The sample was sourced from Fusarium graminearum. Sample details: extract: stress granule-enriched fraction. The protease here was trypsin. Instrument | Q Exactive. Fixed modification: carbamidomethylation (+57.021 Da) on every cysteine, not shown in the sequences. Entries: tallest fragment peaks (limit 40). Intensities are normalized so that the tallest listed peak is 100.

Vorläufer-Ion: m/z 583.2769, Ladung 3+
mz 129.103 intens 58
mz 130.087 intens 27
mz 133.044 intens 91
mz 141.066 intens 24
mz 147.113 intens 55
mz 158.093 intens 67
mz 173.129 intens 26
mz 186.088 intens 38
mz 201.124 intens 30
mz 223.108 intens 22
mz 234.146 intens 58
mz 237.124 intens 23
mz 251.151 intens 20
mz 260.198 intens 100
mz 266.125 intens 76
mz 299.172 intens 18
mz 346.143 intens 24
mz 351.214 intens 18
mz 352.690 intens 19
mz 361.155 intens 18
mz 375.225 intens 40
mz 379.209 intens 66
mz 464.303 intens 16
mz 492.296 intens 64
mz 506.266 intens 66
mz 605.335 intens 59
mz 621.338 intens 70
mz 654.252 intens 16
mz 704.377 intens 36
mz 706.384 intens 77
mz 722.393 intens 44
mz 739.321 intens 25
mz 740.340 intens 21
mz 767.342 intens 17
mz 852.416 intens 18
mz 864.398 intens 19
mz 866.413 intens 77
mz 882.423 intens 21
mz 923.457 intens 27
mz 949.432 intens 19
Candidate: AGHLLETCCTVMDLK (99%)
Modifications: only the fixed ones
Theoretical neutral mass: 1746.8103 Da
Precursor mass error: -0.8 ppm
Explained intensity: 75%
Bond coverage: 12 of 14
Peak identities: 260.198 y2; 133.044 imm. C(cam); 706.384 y6; 866.413 y7; 266.125 b3; 621.338 b6; 506.266 y4; 379.209 b4; 492.296 b5; 605.335 y5; 129.103 y1-H2O; 147.113 y1; 722.393 b7; 375.225 y3; 704.377 b7-H2O; 201.124 internal TV; 130.087 y1-NH3; 173.129 internal TV-CO; 346.143 internal VMD; 882.423 b8; 251.151 internal HL; 864.398 b8-H2O; 352.690 b7-H2O^2; 351.214 a4; 361.155 internal CTV; 464.303 a5